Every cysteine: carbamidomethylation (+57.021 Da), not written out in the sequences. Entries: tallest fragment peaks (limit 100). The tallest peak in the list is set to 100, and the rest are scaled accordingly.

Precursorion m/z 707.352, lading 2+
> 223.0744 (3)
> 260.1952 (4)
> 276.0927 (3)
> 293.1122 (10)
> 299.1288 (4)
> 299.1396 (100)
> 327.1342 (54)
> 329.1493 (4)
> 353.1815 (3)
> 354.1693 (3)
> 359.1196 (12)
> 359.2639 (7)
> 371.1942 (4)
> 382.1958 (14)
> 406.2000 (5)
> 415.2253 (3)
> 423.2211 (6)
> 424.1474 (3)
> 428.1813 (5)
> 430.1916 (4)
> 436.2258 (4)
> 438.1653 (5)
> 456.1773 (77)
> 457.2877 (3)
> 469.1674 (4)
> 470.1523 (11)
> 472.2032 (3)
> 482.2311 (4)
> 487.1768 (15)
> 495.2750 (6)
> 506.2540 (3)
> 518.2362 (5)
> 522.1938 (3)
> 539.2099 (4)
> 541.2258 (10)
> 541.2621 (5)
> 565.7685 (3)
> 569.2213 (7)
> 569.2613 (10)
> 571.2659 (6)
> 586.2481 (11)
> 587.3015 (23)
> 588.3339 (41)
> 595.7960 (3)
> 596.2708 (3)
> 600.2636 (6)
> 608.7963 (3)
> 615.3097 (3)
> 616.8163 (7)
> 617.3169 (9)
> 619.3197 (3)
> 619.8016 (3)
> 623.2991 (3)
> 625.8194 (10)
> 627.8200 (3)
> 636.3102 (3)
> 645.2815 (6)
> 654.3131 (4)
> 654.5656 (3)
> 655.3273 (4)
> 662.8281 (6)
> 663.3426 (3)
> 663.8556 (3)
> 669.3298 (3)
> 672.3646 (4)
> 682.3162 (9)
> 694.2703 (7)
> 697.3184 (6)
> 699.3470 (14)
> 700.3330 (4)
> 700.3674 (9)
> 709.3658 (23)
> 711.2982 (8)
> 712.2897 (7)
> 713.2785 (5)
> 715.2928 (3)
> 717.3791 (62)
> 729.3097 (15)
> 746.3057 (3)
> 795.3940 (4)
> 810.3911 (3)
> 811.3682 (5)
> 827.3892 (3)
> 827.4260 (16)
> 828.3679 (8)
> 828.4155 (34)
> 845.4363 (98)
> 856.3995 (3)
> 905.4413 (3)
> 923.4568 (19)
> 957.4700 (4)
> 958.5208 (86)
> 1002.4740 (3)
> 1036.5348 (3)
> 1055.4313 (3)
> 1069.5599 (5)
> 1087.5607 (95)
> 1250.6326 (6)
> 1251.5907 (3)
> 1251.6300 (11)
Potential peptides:
1. YYELQENDVIK	confident, 99%
Modified residues: none
Calculated mass: 1412.6824 Da
Share of listed intensity explained: 67%
Cleavages seen: 8 of 10
Neutral mass: 1412.689 Da
Annotation: 260.1952 -> y2, 293.1122 -> YE internal, 299.1396 -> a2, 327.1342 -> b2, 353.1815 -> ELQ-H2O internal, 359.1196 -> END internal, 359.2639 -> y3, 371.1942 -> ELQ internal, 406.2000 -> YEL internal, 423.2211 -> y7²⁺, 428.1813 -> a3, 438.1653 -> b3-H2O, 456.1773 -> b3, 487.1768 -> QEND internal, 541.2621 -> a4, 569.2613 -> b4, 588.3339 -> y5, 616.8163 -> y10-H2O²⁺, 617.3169 -> y10-H2O²⁺+i, 625.8194 -> y10²⁺, 697.3184 -> b5, 717.3791 -> y6, 827.4260 -> y7-H2O, 828.4155 -> y7-NH3, 845.4363 -> y7, 958.5208 -> y8, 1055.4313 -> b8, 1069.5599 -> y9-H2O, 1087.5607 -> y9, 1250.6326 -> y10

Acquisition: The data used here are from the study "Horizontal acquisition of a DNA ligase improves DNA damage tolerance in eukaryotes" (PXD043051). Organism(s): Adineta vaga. The protein sample was treated with trypsin for digestion. Measurements were performed with timsTOF Pro as the instrument.